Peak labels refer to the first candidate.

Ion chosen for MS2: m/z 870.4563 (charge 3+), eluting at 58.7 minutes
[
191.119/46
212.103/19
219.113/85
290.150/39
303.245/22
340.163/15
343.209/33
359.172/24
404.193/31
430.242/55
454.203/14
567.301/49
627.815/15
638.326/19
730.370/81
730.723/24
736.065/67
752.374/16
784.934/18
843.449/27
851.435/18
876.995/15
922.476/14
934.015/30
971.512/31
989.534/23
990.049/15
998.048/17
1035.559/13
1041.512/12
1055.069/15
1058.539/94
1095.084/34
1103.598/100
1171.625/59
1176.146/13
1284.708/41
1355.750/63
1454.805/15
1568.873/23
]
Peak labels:
343.209,y3 +PAR
430.242,y4 +S
567.301,y5 +H
730.370,y6 +Y
843.449,y7 +L
971.512,y8 +Q
1058.539,y9 +S
1171.625,y10 +L
1284.708,y11 +L
1355.750,y12 +A
1454.805,y13 +V
1568.873,y14 +N
784.934,y14(2+)
876.995,y15(2+) +K(prop)
934.015,y16(2+) +N
998.048,y17(2+) +Q
1055.069,y18(2+) +N
1103.598,y19(2+) +P
219.113,b2 +FA
290.150,b3 +A
404.193,b4 +N
1041.512,b9
627.815,b11(2+) +NV
989.534,y17-17(2+)
1095.084,y19-17(2+)
191.119,a2
212.103,int NP
340.163,int PNQ
454.203,int NPNQ
638.326,int PNQNK(prop)
752.374,int PNQNK(prop)N
Candidate: FAANPNQNK(prop)NVALLSQLYHSPAR
Confidence in the match: 0.90
Modified residues: propionylation on K9; Precursor mass error: -1.5 ppm; Explained intensity: 84%; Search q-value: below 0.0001; Source protein: ELAV-like protein 1 (ELAVL1, Q15717); Position in protein: 183-205; Observed mass: 2608.347 Da; Order not shown by the fragments: F1-A2, P21-R23

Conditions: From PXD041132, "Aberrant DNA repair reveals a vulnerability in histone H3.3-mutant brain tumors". Organism(s): Homo sapiens. Sample conditions: strain: U2OS; material: cells (histone gel bands from total extract). The proteins had been digested by trypsin. Tandem mass spectra were obtained on Q Exactive HF by means of HCD fragmentation.